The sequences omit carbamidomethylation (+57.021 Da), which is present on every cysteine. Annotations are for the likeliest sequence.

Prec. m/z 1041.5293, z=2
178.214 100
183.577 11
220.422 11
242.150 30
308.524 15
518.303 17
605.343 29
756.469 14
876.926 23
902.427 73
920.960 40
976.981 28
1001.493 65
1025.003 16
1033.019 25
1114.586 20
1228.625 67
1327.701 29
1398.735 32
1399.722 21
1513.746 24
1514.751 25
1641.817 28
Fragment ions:
| m/z | ion |
|---|---|
| 518.303 | y3 |
| 605.343 | y4 |
| 902.427 | y6 |
| 1001.493 | y7 |
| 1114.586 | y8 |
| 1228.625 | y9 |
| 1327.701 | y10 |
| 1398.735 | y11 |
| 1513.746 | y12 |
| 1641.817 | y13 |
| 920.960 | y15++ |
| 242.150 | b2 |
| 876.926 | y14-NH3++ |
| 1033.019 | precursor-NH3++ |
| 1514.751 | y12 iso1 |
Rank 1: LQAQQDAVNIVCHSK[+114.0429]TR (confidence 99%)
Modifications: a diglycine remnant of ubiquitin on K15
Precursor mass error: +0.2 ppm
Share of listed intensity explained: 71%
Bonds covered: 11 of 16
From protein: 26S proteasome non-ATPase regulatory subunit 4 (PSMD4, P55036)
Residues: 26-42
Organism: Homo sapiens
Observed mass: 2081.044 Da

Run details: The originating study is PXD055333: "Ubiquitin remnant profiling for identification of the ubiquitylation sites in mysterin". The biological material was derived from Homo sapiens. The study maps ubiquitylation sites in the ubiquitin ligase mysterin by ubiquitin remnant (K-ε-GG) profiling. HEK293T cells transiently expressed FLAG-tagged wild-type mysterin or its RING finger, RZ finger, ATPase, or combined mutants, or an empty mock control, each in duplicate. Sample conditions: strain: HEK293T; material: cells; genotype: mysterin wild type overexpression; extract: K-ε-GG ubiquitin remnant peptide enrichment. For digestion, trypsin was used. For these measurements the instrument was Orbitrap Fusion Lumos and fragmentation was done by HCD.